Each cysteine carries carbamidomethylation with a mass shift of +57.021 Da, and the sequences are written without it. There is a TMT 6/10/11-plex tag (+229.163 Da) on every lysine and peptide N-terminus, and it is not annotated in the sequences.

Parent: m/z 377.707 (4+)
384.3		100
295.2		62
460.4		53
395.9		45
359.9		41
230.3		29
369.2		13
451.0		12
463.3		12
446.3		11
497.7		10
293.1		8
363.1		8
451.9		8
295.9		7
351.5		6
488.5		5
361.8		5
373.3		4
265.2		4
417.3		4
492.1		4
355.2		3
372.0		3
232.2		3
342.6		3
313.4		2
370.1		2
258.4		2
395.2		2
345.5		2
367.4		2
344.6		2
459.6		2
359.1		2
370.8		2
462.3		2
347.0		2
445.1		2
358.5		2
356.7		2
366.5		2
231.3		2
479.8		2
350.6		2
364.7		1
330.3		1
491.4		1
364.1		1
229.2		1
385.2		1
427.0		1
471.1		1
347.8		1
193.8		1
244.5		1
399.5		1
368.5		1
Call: RECDEGRK, fairly high, 95%
Elemental formula: C55[13C]8H108N18[15N]2O20S | Calculated mass: 1506.7979 Da | Explained intensity: 42% | Cleavages seen: 4 of 7 | Species: Mus musculus
Identified fragments: y3++ at 295.2, y4++ at 359.9, b4++ at 395.9, y5++ at 417.3, b5++ at 460.4, y6++ at 497.7

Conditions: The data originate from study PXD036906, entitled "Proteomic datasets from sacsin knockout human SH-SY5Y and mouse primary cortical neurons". Organism of origin: Mus musculus. The enzyme used for digestion was trypsin. Fragmentation | CID. Low-resolution MS/MS; allow 0.5 m/z on fragment masses.